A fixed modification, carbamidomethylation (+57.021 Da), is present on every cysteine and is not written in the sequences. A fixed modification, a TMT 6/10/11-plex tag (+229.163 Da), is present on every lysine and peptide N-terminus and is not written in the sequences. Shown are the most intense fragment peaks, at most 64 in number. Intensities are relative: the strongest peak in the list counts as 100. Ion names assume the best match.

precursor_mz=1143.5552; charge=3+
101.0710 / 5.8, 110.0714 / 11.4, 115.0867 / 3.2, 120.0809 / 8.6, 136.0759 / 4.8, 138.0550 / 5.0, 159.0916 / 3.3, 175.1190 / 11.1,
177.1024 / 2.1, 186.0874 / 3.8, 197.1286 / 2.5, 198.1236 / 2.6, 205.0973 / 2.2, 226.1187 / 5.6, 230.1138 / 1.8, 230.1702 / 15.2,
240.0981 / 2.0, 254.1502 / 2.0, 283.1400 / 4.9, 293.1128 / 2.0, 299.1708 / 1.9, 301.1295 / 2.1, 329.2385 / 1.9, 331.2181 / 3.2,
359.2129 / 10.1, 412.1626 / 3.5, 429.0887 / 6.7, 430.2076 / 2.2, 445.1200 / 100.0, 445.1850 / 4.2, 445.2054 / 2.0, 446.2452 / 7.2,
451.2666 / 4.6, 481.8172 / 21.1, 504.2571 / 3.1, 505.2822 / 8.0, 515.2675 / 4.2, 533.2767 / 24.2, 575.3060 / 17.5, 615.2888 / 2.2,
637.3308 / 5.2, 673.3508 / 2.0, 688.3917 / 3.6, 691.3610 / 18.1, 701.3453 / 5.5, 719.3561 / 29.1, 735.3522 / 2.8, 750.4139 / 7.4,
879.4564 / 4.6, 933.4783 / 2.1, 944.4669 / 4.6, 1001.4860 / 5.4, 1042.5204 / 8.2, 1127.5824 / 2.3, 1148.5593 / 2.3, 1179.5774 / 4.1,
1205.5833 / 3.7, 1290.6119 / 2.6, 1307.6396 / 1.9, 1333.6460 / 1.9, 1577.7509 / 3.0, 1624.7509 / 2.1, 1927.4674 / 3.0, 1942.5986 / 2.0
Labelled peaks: 101.0710 imm(Q), 110.0714 imm(H), 120.0809 imm(F), 136.0759 imm(Y), 159.0916 imm(W), 175.1190 y1, 177.1024 int. GF-28, 186.0874 int. QG, 198.1236 int. PQ-28, 205.0973 int. GF, 226.1187 int. PQ, 230.1138 int. TQ, 230.1702 whole tag, 283.1400 int. PQG, 293.1128 int. YE, 299.1708 int. GQL, 301.1295 int. HY, 331.2181 a1, 359.2129 b1, 430.2076 int. PQGF, 446.2452 b2, 451.2666 y3, 505.2822 a3, 515.2675 b3-18, 533.2767 b3, 615.2888 int. PQGFGQ, 637.3308 y5, 691.3610 a4, 701.3453 b4-18, 719.3561 b4, 750.4139 y6, 879.4564 y7, 944.4669 b6, 1001.4860 b7, 1042.5204 y8, 1148.5593 b8, 1179.5774 y9, 1205.5833 b9, 1290.6119 y10-17, 1307.6396 y10, 1333.6460 b10
Suggested sequence: ESSWPQGFGQLTQLGM[Oxidation]EQHYELGEYIR
Est. probability: 99%
Modifications: oxidation on M16
Elemental formula: C150[13C]4H227N38[15N]O48S
Explained intensity: 57%
Bonds covered: 17 of 26
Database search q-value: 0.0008
Protein: Prostatic acid phosphatase (ACP3, P15309)
Species: Homo sapiens
Neutral mass: 3427.644 Da

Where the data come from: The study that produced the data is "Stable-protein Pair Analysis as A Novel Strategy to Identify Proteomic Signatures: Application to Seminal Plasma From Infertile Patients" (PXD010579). Derived from Homo sapiens. The study sought seminal plasma proteome signatures of infertile men grouped by semen parameters (normozoospermic, asthenozoospermic, oligozoospermic, azoospermic; 4 each). It used TMT 10-plex quantification in two multiplex pools, each with 8 patient samples plus a pooled internal control, and analysed stable-protein pairs. The single deposited run is one multiplexed pool mixing several patient groups. Experimental condition: material: seminal plasma. Protease for the digest: trypsin. Acquired on LTQ Orbitrap Velos with HCD.